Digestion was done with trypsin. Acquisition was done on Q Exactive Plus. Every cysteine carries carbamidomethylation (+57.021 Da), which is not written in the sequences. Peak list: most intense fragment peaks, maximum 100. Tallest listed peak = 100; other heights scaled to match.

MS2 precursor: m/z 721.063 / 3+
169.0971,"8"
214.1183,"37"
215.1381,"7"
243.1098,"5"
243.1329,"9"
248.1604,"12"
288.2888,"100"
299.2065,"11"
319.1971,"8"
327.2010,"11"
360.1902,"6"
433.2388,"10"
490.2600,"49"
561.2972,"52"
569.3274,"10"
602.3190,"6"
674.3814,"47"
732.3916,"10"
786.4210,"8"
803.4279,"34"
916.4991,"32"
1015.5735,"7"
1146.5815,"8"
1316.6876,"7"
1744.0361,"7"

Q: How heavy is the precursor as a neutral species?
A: The calculation (m/z − 1.00728) × 3 returns 2160.167 Da.

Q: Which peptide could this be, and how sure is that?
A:
1. AAAILEYLTAEVLELAGNATK - 0.99

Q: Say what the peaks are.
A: 248.1604 y2, 319.1971 y3, 433.2388 y4, 490.2600 y5, 561.2972 y6, 674.3814 y7, 803.4279 y8, 916.4991 y9, 1015.5735 y10, 1316.6876 y13, 214.1183 b3, 327.2010 b4, 569.3274 b6, 732.3916 b7, 299.2065 a4, 215.1381 internal LT, 243.1098 internal AGN, 243.1329 internal LE

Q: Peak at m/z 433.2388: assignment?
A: The peak at m/z 433.2388 comes from y4, that is, the last 4 residues (NATK), charge 1+.

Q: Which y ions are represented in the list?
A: y2, y3, y4, y5, y6, y7, y8, y9, y10 and y13.